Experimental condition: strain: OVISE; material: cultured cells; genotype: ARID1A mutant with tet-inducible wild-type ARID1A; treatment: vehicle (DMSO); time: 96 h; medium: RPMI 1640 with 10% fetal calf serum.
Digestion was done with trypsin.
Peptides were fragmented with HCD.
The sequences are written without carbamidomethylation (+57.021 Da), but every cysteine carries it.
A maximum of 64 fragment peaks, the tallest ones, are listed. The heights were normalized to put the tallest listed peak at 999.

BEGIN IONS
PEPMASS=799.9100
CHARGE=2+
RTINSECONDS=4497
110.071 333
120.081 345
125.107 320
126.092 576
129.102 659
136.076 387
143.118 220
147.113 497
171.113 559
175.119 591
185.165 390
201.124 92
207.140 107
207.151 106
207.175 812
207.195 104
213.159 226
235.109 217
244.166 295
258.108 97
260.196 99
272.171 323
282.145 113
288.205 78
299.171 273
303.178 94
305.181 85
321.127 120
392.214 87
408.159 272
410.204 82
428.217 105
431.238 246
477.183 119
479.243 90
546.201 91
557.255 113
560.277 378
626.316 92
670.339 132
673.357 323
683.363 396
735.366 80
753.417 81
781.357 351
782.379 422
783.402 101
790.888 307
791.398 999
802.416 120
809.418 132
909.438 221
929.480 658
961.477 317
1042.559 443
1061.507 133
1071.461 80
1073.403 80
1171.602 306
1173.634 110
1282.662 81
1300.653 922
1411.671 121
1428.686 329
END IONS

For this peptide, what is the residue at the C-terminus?
It is arginine (R).

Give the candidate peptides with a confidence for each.
(ac)-KQEELQQLEQQR [almost certain]

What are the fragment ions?
143.118 -> a1; 171.113 -> b1; 175.119 -> y1; 258.108 -> QE internal; 282.145 -> b2-NH3; 299.171 -> b2; 303.178 -> y2; 392.214 -> y6-H2O^2; 410.204 -> b3-H2O; 428.217 -> b3; 431.238 -> y3; 557.255 -> b4; 560.277 -> y4; 670.339 -> b5; 673.357 -> y5; 783.402 -> y6-H2O; 791.398 -> precursor-NH3^2; 909.438 -> b7-NH3; 929.480 -> y7; 1042.559 -> y8; 1171.602 -> y9; 1282.662 -> y10-H2O; 1300.653 -> y10; 1411.671 -> y11-NH3; 1428.686 -> y11